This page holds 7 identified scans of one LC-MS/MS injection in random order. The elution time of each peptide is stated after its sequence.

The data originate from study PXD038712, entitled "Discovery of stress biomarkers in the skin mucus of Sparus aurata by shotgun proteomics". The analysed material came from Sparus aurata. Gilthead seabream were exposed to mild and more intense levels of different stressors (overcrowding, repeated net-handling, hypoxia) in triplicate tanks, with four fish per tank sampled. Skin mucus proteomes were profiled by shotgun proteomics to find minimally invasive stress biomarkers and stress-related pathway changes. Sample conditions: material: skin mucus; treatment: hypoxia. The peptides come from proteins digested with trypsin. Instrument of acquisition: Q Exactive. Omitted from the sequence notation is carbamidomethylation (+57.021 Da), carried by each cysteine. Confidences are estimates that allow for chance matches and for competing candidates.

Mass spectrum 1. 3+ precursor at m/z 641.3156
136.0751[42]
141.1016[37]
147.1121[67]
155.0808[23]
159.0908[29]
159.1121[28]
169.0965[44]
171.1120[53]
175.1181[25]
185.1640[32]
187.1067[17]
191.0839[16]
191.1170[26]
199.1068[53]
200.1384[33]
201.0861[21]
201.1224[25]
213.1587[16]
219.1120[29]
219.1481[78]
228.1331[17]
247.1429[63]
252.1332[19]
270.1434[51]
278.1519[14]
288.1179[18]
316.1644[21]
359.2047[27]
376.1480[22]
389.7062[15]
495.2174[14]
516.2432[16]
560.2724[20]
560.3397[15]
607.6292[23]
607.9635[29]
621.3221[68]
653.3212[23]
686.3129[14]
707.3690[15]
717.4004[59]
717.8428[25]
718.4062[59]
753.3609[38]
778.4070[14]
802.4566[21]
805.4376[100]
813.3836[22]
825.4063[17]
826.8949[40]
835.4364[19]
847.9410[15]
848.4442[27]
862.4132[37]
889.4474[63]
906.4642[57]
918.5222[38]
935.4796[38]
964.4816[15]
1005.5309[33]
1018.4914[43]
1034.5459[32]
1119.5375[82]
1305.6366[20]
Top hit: TPAFAESVTEGDVRWEK [0.99]
Fragment ions:
ion	m/z
y(1)	147.11
W immonium	159.09
a(2)	171.11
b(2)	199.11
b(3)-H2O	252.13
b(3)	270.14
internal AES	288.12
internal PAF	316.16
y(5)++	359.20
internal PAFAE	516.24
y(9)++	560.27
y(16)+++	607.63
y(16)+++ isotope	607.96
y(11)++	653.32
b(7)-H2O	686.31
y(5)	717.40
y(12)++	717.84
y(13)++	753.36
y(14)++	826.89
y(15)++	862.41
y(7)	889.45
y(8)	1018.49
y(9)	1119.54
y(11)	1305.64
RT: 86.4 min

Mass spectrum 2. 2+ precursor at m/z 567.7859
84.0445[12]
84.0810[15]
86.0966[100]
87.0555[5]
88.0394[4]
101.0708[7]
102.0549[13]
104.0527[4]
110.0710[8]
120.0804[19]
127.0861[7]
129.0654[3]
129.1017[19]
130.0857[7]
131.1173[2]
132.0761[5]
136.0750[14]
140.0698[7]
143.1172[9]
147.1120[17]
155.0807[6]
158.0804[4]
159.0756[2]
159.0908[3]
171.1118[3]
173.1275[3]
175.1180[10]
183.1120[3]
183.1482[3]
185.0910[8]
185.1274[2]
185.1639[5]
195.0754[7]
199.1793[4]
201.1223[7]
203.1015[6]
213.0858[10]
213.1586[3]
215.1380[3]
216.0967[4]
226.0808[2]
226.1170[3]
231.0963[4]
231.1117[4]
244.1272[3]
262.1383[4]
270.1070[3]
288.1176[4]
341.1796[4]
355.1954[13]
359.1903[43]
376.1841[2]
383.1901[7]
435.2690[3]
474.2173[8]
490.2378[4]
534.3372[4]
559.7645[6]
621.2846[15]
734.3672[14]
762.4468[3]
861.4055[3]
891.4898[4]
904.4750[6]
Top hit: ETGLLFDPDK [0.99]
Fragment ions:
ion	m/z
E-H2O immonium	84.04
K-NH3 immonium	84.08
L/I immonium	86.10
D immonium	88.04
a(1)	102.05
F immonium	120.08
y(1)-H2O	129.10
y(1)-NH3	130.09
internal GL-CO	143.12
y(1)	147.11
internal TG	159.08
internal GL	171.11
a(2)	203.10
b(2)-H2O	213.09
b(2)	231.10
y(2)-H2O	244.13
y(2)	262.14
b(3)-H2O	270.11
b(3)	288.12
y(3)-H2O	341.18
y(3)	359.19
internal LFD	376.18
b(4)-H2O	383.19
y(4)	474.22
y(5)	621.28
y(6)	734.37
y(8)	904.48
RT: 85.7 min

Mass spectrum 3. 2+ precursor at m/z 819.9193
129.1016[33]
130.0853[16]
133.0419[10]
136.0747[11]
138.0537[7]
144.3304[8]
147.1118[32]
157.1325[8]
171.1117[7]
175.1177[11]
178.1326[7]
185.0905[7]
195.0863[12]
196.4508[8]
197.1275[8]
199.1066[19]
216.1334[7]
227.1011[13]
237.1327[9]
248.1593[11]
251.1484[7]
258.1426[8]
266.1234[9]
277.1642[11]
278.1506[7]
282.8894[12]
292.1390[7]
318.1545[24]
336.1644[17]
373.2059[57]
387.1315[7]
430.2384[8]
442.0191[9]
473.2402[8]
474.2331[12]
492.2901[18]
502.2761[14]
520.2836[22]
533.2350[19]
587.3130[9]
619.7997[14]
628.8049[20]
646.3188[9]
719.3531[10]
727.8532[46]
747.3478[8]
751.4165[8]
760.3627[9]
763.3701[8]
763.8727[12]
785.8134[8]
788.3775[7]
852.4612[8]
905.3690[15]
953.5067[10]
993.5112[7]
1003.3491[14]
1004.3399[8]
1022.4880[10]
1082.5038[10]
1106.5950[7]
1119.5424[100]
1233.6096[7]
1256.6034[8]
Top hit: LAPTHPVYNICPEK [0.99]
Fragment ions:
ion	m/z
y(1)-H2O	129.10
y(1)-NH3	130.09
C(cam) immonium	133.04
Y immonium	136.07
y(1)	147.11
a(2)	157.13
internal PT-CO	171.11
internal PV	197.13
internal PT	199.11
internal PE	227.10
y(2)-H2O	258.14
internal PTH-H2O	318.15
internal PTH	336.16
y(3)	373.21
internal CPE	387.13
internal PVYN	474.23
a(5)	492.29
b(5)-H2O	502.28
b(5)	520.28
y(4)	533.24
internal PVYNI	587.31
y(10)-H2O++	619.80
y(10)++	628.80
y(5)	646.32
y(12)++	727.85
internal PVYNIC	747.35
y(6)	760.36
y(13)++	763.37
y(13)++ isotope	763.87
b(9)	993.51
y(8)	1022.49
b(10)	1106.60
y(9)	1119.54
y(10)	1256.60
RT: 51.2 min

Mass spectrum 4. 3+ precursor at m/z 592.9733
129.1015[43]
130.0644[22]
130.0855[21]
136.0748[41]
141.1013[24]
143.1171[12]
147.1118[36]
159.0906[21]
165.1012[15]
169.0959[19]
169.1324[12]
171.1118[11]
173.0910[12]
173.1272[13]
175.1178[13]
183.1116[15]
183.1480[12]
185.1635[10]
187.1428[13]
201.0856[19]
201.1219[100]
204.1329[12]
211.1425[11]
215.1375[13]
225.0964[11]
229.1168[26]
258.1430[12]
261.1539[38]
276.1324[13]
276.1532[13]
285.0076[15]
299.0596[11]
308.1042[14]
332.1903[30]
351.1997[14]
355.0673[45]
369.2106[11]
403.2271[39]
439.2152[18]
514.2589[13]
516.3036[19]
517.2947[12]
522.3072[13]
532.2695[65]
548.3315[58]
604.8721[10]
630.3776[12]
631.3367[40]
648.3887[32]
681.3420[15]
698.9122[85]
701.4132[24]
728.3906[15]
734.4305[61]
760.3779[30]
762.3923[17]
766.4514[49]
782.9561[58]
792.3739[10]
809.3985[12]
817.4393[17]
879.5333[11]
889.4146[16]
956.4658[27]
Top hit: LPGTIYTAAEEVEAAGGK [0.99]
Fragment ions:
ion	m/z
y(1)-H2O	129.10
y(1)-NH3	130.09
Y immonium	136.07
y(1)	147.11
a(2)	183.15
y(2)	204.13
b(2)	211.14
y(3)	261.15
y(4)	332.19
b(4)-H2O	351.20
b(4)	369.21
y(5)	403.23
y(6)-H2O	514.26
y(6)	532.27
y(7)	631.34
b(7)-H2O	728.39
y(8)	760.38
b(8)	817.44
y(9)	889.41
RT: 114.2 min

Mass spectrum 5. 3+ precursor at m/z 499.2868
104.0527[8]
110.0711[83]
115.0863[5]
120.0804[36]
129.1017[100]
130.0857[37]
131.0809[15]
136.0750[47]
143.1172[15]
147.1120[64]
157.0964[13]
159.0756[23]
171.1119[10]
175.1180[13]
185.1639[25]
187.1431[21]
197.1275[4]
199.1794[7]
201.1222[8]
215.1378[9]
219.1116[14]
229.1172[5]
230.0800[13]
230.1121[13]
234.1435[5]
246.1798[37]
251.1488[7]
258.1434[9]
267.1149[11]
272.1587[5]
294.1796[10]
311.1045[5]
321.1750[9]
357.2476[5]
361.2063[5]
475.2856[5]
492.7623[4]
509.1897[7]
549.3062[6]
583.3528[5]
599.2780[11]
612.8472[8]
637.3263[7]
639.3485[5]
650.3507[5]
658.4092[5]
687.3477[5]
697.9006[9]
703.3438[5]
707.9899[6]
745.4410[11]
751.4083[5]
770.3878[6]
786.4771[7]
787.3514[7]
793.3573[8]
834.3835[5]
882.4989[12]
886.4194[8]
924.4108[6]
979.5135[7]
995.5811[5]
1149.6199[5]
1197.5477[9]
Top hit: TGLTQLHSALLDVK [0.99]
Fragment ions:
ion	m/z
H immonium	110.07
y(1)-H2O	129.10
y(1)-NH3	130.09
a(2)	131.08
y(1)	147.11
b(2)	159.08
y(2)	246.18
b(3)	272.16
y(3)	361.21
y(11)++	612.85
y(6)	658.41
y(13)++	697.90
y(7)	745.44
b(7)	751.41
y(8)	882.50
y(9)	995.58
RT: 90.9 min

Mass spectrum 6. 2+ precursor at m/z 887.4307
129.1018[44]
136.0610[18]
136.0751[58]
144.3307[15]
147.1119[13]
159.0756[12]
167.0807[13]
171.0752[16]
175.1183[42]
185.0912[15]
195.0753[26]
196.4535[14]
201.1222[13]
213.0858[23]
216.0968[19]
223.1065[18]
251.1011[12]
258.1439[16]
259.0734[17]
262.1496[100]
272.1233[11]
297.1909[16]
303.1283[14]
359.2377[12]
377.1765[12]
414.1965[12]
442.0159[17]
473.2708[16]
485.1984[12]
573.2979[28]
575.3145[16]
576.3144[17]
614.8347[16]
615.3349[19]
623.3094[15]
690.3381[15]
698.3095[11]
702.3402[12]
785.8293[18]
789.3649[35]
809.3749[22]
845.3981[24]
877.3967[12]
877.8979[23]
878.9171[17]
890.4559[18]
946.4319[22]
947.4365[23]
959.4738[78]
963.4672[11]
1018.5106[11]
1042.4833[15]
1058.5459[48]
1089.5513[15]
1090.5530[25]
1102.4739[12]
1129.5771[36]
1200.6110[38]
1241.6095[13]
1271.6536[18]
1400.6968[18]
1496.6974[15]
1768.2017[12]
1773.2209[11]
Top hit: SQSAEAAAVAVSEPVDSR [0.99]
Fragment ions:
ion	m/z
y(1)	175.12
b(2)	216.10
internal AVS	258.14
y(2)	262.15
internal AEA	272.12
b(3)	303.13
y(3)	377.18
b(5)-H2O	485.20
y(5)	573.30
b(8)-H2O	698.31
y(6)	702.34
y(7)	789.36
parent-NH3++	878.92
y(9)	959.47
y(10)	1058.55
y(11)	1129.58
y(12)	1200.61
y(13)	1271.65
y(14)	1400.70
Likely interfering peptide: QM[+15.9949]YDQAQTVDTDALR, 2+, precursor 885.90. Ions: y(3) 359.24, y(5) 575.31, y(6) 690.34, y(8) 890.46, y(9) 1018.51, y(10) 1089.55
RT: 57.7 min

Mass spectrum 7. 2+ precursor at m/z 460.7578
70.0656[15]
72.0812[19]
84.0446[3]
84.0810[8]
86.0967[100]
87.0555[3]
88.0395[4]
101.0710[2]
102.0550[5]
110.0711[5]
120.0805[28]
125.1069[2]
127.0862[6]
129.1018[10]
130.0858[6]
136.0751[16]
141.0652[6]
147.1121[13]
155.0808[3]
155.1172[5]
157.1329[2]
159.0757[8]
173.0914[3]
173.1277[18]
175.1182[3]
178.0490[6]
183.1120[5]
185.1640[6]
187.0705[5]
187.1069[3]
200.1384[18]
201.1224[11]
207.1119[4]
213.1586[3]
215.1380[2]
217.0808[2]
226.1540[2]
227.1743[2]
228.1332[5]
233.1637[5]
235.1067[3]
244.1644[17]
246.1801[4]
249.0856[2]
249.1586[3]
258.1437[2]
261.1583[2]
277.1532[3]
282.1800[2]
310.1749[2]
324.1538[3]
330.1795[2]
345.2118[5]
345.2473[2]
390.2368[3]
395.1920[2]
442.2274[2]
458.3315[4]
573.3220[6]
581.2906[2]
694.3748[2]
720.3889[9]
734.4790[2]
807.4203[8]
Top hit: LSFIDTPK [0.99]
Fragment ions:
ion	m/z
P immonium	70.07
K-NH3 immonium	84.08
L/I immonium	86.10
D immonium	88.04
F immonium	120.08
y(1)-H2O	129.10
y(1)-NH3	130.09
y(1)	147.11
a(2)	173.13
b(2)-H2O	183.11
b(2)	201.12
internal SF-CO	207.11
internal DT	217.08
y(2)-H2O	226.15
internal FI-CO	233.16
internal SF	235.11
y(2)	244.16
internal FI	261.16
b(3)-H2O	330.18
y(3)	345.21
y(4)-H2O	442.23
y(5)	573.32
y(6)	720.39
y(7)	807.42
RT: 67.6 min